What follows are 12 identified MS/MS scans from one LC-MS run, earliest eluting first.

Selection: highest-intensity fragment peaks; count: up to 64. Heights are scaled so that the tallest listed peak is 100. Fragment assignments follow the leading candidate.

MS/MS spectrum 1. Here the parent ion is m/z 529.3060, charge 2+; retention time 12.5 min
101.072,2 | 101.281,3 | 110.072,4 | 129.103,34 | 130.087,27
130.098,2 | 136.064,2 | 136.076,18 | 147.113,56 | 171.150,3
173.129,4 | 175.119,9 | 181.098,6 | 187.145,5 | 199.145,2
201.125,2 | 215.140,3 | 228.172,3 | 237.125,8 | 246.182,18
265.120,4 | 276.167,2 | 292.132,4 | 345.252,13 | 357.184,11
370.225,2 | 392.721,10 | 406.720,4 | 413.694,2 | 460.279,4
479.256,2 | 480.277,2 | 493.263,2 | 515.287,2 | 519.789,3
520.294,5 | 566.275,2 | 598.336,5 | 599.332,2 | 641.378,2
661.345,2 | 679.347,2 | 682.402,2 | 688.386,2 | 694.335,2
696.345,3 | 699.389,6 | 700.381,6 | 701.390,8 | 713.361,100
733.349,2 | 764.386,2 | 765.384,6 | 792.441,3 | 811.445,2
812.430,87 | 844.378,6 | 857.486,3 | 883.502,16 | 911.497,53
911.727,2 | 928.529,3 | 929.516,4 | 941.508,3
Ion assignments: y1 147.11 | y2 246.18 | y3 345.25 | y4 460.28 | y6 688.39 | b3 370.23 | b5 598.34 | b6 713.36 | b6(2+) 357.18 | b7 812.43 | b7(2+) 406.72 | b8 911.50 | y1-H2O 129.10 | y1-NH3 130.09 | y2-H2O 228.17 | y8-NH3 941.51 | a8 883.50 | VV-CO internal 171.15 | VV internal 199.15
Assignment: VNRVEDVVK [99%]

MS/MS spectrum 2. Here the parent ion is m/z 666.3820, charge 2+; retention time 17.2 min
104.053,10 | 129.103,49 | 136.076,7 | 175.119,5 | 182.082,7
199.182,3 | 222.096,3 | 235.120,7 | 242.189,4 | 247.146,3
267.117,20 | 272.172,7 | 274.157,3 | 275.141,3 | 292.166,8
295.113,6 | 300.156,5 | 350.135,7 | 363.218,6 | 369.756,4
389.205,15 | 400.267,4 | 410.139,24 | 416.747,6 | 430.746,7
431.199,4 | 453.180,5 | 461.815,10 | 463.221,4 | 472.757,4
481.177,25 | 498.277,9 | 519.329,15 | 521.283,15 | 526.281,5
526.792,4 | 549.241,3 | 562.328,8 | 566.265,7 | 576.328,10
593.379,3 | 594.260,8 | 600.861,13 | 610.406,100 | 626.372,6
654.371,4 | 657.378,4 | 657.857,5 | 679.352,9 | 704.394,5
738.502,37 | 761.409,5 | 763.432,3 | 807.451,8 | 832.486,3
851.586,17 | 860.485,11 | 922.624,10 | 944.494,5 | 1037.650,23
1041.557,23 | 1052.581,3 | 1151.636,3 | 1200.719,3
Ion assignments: y1 175.12 | y2 272.17 | y3 400.27 | y5 610.41 | y6 738.50 | y6(2+) 369.76 | y7 851.59 | y8 922.62 | y8(2+) 461.82 | y9 1037.65 | y9(2+) 519.33 | y10 1200.72 | y10(2+) 600.86 | b2 295.11 | b3 410.14 | b4 481.18 | b5 594.26 | y5-NH3 593.38 | a2 267.12 | a4 453.18 | a5 566.27 | precursor-H2O(2+) 657.38 | LK internal 242.19 | DAL internal 300.16 | YDA internal 350.14 | YDAL internal 463.22 | M immonium 104.05 | Y immonium 136.08
Assignment: MYDALKPIKPR [99%]

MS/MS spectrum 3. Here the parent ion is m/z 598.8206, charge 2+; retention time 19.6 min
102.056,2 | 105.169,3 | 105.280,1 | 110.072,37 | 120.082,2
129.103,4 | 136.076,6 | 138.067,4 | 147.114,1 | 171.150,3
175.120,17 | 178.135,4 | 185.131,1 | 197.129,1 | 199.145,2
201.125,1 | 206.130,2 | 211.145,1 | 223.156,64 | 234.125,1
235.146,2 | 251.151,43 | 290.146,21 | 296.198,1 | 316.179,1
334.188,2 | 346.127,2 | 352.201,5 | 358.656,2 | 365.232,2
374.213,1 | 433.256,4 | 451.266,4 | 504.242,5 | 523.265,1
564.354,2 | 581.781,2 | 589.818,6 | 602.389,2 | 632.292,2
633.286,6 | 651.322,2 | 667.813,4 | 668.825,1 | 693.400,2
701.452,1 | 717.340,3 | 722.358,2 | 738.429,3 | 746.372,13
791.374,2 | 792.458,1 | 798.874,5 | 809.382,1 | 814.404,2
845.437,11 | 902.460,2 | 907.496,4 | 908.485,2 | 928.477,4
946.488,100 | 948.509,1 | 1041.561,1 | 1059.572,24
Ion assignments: y1 175.12 | y2 290.15 | y4 504.24 | y5 633.29 | y6 746.37 | y7 845.44 | y8 946.49 | y9 1059.57 | b2 251.15 | b3 352.20 | b4 451.27 | b5 564.35 | b6 693.40 | b7 792.46 | b8 907.50 | y8-H2O 928.48 | y9-H2O 1041.56 | b3-H2O 334.19 | b4-H2O 433.26 | a2 223.16 | precursor-H2O(2+) 589.82 | TV internal 201.13 | E immonium 102.06 | H immonium 110.07
Assignment: HITVLEVDDR [99%]

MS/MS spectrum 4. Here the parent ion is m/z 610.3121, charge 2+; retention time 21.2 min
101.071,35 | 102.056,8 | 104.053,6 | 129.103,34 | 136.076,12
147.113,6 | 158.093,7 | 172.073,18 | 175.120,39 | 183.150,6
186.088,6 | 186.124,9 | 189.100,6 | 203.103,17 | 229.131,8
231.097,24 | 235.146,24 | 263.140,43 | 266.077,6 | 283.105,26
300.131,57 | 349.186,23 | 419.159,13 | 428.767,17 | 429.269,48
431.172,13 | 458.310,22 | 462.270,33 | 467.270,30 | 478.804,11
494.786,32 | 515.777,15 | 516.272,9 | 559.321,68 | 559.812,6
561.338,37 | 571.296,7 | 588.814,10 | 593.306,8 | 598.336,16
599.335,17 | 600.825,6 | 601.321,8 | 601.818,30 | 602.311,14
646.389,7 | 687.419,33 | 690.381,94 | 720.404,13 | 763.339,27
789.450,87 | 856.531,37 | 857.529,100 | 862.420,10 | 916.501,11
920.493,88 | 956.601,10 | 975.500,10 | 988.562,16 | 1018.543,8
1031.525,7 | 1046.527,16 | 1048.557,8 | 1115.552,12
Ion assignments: y1 175.12 | y3 349.19 | y4 462.27 | y5 561.34 | y6 690.38 | y7 789.45 | y8 920.49 | y9 1048.56 | b2 172.07 | b3 300.13 | b4 431.17 | y1-NH3 158.09 | y9-NH3 1031.53 | y9-H2O(2+) 515.78 | b3-NH3 283.11 | Q immonium 101.07 | E immonium 102.06 | M immonium 104.05
Assignment: NGQMVEVISSR [99%]

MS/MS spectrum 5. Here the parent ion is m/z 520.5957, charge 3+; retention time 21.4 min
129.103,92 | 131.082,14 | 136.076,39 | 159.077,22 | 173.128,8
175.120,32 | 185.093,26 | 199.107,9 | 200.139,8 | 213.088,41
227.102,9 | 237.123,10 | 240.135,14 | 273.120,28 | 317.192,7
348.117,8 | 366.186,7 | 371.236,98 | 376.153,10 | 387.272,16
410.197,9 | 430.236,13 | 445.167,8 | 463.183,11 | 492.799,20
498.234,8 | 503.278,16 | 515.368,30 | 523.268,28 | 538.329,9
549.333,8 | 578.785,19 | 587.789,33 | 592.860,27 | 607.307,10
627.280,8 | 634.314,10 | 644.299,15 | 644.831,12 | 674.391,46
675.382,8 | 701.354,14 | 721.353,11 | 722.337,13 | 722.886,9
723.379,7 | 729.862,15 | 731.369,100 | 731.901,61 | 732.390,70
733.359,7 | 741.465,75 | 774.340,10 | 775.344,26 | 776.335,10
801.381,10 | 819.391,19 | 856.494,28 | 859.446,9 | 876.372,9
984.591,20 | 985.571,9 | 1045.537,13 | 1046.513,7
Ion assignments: y1 175.12 | y3 317.19 | y4 503.28 | y5 634.31 | y6 731.37 | y6(2+) 366.19 | y7(2+) 430.24 | y9 1045.54 | y9(2+) 523.27 | y10(2+) 587.79 | y12(2+) 701.35 | y13(2+) 729.86 | b2 159.08 | b3 273.12 | y10-H2O(2+) 578.79 | y13-NH3(2+) 721.35 | a2 131.08
Assignment: TGNLEGEKPMWAAR [99%]

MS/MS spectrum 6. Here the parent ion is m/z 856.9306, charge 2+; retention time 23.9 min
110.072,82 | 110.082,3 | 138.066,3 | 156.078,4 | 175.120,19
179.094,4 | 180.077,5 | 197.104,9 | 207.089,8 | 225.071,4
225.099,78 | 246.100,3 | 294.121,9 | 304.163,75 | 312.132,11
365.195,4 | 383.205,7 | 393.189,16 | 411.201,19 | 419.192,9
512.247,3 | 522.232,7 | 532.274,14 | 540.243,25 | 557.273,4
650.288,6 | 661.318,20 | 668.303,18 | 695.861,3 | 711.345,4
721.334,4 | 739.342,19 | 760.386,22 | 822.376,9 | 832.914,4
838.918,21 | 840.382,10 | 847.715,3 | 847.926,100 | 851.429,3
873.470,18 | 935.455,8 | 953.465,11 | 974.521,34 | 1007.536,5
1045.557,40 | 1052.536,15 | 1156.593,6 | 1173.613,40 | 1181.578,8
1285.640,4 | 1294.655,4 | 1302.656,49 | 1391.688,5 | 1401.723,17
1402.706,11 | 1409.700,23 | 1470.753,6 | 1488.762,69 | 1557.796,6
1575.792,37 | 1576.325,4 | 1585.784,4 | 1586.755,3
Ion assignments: y1 175.12 | y2 304.16 | y3 419.19 | y4 532.27 | y5 661.32 | y6 760.39 | y7 873.47 | y8 974.52 | y9 1045.56 | y10 1173.61 | y11 1302.66 | y12 1401.72 | y13 1488.76 | y14 1575.79 | b2 225.10 | b3 312.13 | b4 411.20 | b5 540.24 | b6 668.30 | b7 739.34 | b8 840.38 | b9 953.47 | b10 1052.54 | b11 1181.58 | b12 1294.66 | b13 1409.70 | y10-NH3 1156.59 | y11-NH3 1285.64 | y13-H2O 1470.75 | y14-H2O 1557.80 | b2-H2O 207.09 | b3-H2O 294.12 | b4-H2O 393.19 | b5-H2O 522.23 | b6-H2O 650.29 | b7-H2O 721.33 | b8-H2O 822.38 | b9-H2O 935.46 | b13-H2O 1391.69 | a2 197.10 | a4 383.21 | a5 512.25 | a7 711.35 | precursor-H2O(2+) 847.93 | H immonium 110.07
Assignment: HSSVEQATLVEIDER [99%]

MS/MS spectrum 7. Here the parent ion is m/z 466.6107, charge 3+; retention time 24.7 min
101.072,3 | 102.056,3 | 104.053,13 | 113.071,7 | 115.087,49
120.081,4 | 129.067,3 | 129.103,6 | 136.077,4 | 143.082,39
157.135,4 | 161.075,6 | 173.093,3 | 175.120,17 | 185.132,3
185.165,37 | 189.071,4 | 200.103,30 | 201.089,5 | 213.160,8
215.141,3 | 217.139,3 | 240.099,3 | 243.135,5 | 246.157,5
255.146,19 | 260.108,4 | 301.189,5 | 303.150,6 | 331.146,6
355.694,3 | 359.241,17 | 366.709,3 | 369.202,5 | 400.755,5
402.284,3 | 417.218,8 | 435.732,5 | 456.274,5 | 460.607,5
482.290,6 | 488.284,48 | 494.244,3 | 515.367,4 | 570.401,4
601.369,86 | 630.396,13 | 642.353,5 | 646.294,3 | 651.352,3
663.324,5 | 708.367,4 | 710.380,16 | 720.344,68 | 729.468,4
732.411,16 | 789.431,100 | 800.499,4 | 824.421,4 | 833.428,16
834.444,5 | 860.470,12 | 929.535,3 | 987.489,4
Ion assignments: y1 175.12 | y3 402.28 | y4 515.37 | y5 630.40 | y6 729.47 | y7 800.50 | y7(2+) 400.76 | y8 929.54 | y8-H2O(2+) 456.27 | b2-NH3 240.10 | b6-H2O 651.35 | a1 101.07 | precursor-H2O(3+) 460.61 | E immonium 102.06
Assignment: QQVLEAVDIVKR [90%]

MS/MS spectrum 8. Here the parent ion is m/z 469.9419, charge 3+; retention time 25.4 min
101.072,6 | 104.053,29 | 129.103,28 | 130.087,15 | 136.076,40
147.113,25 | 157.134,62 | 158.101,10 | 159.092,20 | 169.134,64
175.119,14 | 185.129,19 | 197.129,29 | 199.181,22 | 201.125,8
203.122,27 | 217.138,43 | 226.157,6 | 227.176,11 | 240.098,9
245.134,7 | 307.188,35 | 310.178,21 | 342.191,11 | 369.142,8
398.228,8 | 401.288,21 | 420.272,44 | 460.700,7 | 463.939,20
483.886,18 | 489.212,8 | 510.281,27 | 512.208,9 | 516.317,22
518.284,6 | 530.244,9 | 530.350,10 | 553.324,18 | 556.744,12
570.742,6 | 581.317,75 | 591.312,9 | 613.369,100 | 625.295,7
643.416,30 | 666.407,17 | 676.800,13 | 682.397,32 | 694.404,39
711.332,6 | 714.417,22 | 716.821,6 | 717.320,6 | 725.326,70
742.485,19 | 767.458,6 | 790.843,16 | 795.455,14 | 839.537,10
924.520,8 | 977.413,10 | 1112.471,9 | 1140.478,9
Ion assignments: y1 175.12 | y3 401.29 | y4 516.32 | y5 613.37 | y5(2+) 307.19 | y6 714.42 | b3 342.19 | b5 510.28 | b6 581.32 | b7 694.40 | b8 795.46 | b8(2+) 398.23 | y11-H2O(2+) 553.32 | a7 666.41 | a8 767.46 | precursor-H2O(3+) 463.94 | Q immonium 101.07
Assignment: RQGPAALTPDLLR [99%]

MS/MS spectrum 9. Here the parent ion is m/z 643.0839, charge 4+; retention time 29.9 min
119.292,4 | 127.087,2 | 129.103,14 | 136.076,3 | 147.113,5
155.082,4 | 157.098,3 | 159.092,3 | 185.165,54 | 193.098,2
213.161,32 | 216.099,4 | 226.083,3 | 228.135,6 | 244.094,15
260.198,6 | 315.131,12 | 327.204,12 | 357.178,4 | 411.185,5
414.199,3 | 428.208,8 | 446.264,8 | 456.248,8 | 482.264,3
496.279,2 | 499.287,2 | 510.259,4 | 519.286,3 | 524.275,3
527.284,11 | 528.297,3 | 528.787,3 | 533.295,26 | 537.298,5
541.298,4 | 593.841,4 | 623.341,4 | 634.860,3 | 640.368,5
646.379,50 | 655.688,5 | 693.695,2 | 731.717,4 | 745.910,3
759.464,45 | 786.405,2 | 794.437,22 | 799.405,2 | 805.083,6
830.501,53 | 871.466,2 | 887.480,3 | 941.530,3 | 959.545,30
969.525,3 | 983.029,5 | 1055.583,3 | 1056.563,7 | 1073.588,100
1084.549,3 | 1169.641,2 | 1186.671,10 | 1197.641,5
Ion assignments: y1 147.11 | y8 871.47 | y10 1055.58 | y10(2+) 528.30 | y17(3+) 623.34 | y18(2+) 983.03 | y18(3+) 655.69 | y19(3+) 693.70 | y20(3+) 731.72 | y22(3+) 805.08 | b2 157.10 | y10-H2O(2+) 519.29 | a2 129.10 | Y immonium 136.08
Assignment: GVGYNNPEADRLVELAAAEREPAK [90%]
Probable co-eluting peptide: VLNEAILSGELK [z=2] - b2 213.16 | y2 260.20 | b3 327.20 | y4 446.26 | b4 456.25 | b5 527.28 | y5 533.30 | b6 640.37 | y6 646.38 | y7 759.46 | y8 830.50 | y9 959.55 | y10 1073.59 | y11 1186.67

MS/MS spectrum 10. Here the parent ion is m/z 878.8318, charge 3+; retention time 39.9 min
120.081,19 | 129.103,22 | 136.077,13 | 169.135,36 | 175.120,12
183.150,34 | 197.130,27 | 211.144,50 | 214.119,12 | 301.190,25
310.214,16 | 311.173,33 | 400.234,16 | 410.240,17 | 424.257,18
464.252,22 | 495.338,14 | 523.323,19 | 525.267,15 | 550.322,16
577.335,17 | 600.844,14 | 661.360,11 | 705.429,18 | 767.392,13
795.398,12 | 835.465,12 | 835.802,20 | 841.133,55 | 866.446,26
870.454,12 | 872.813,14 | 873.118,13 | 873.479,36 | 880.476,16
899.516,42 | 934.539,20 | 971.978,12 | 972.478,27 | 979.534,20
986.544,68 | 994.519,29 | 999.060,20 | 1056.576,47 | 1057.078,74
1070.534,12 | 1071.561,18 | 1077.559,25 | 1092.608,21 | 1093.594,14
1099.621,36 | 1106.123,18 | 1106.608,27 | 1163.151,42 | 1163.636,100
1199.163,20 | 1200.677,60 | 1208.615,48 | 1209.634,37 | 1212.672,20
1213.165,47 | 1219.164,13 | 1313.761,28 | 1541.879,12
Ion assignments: y3 301.19 | y4 464.25 | y5 577.34 | y6 705.43 | y8 899.52 | y9 986.54 | y10 1099.62 | y10(2+) 550.32 | y11 1200.68 | y11(2+) 600.84 | y12 1313.76 | y14 1541.88 | y17(2+) 934.54 | y18(2+) 999.06 | y19(2+) 1056.58 | y20(2+) 1106.12 | y22(2+) 1212.67 | y23(3+) 841.13 | b2 211.14 | b3 310.21 | b4 424.26 | b5 523.32 | b7 767.39 | b8 880.48 | b9 994.52 | b10 1093.59 | b11 1208.62 | y1-H2O 129.10 | a2 183.15 | precursor-H2O(3+) 872.81 | PV-CO internal 169.14 | PV internal 197.13 | VN internal 214.12 | PVN internal 311.17 | PVNV internal 410.24 | PVNVD internal 525.27 | Y immonium 136.08 | y19(2+) M+1 1057.08 | y22(2+) M+1 1213.17
Assignment: IPVNVDELNVDLLTISGHKIYGPK [90%]

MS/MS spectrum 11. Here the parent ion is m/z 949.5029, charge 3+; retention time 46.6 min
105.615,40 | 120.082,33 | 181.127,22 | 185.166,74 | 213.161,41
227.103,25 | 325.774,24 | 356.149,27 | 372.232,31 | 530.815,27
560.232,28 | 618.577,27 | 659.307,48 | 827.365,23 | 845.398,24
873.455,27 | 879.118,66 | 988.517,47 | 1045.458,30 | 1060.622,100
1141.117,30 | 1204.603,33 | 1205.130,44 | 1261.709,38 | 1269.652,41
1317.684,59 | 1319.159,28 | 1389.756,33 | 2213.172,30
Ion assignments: y9 1060.62 | y9(2+) 530.82 | y11 1261.71 | y12 1389.76 | y17(2+) 988.52 | y21(2+) 1204.60 | y23(2+) 1317.68 | b2 213.16 | a2 185.17 | PE internal 227.10 | PEE internal 356.15 | PEEGFV internal 659.31 | F immonium 120.08
Assignment: VLPEEGFVWAETVQSNPAESLFLKR [90%]

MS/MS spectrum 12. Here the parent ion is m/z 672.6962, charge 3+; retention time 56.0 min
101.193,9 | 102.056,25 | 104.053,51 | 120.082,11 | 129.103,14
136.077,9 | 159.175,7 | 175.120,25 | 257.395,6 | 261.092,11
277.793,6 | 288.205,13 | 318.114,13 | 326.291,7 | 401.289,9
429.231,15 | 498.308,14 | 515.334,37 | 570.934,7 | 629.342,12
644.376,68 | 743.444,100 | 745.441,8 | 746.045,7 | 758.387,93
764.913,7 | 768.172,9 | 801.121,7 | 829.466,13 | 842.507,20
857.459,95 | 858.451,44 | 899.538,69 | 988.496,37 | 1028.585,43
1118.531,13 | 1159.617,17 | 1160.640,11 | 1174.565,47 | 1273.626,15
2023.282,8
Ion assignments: y1 175.12 | y2 288.21 | y3 401.29 | y4 515.33 | y5 644.38 | y6 743.44 | y7 842.51 | y8 899.54 | y9 1028.59 | y10 1159.62 | b4 498.31 | b5 629.34 | b6 758.39 | b7 857.46 | b7(2+) 429.23 | b8 988.50 | b10 1174.57 | b11 1273.63 | a7 829.47 | ME internal 261.09 | MEG internal 318.11 | E immonium 102.06 | M immonium 104.05
Assignment: RLLDMEVMEGVVENLLR [99%]

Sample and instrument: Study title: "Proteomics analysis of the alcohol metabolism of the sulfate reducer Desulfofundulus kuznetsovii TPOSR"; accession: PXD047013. The sample material stems from Desulfofundulus sp. TPOSR. The sample: strain: TPOSR (DSM 110707); genome: GCF_011393055.1; material: cells; treatment: lactate (20 mM) as electron donor; time: mid-exponential phase. Enzyme: trypsin. Spectra from Orbitrap Exploris 480, fragmentation method HCD.